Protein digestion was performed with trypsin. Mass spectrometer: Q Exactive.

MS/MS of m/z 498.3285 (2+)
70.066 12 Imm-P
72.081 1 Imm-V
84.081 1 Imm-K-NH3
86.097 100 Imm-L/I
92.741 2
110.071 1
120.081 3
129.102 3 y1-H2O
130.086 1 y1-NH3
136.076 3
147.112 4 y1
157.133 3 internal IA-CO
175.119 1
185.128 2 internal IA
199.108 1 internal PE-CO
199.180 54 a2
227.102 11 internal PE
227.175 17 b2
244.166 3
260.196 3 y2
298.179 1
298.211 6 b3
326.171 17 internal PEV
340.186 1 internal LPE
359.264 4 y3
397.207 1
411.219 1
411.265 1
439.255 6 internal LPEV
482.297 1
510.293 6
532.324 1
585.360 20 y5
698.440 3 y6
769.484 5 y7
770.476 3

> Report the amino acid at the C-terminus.
Lysine, symbol K.

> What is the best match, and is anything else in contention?
LIALPEVIK
Certainty: 0.99
Alternative assignments: none close

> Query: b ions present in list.
b2 and b3.

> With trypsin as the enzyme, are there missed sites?
Zero missed sites.

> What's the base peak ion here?
m/z 86.097 is Imm-L/I: the immonium ion of leucine or isoleucine.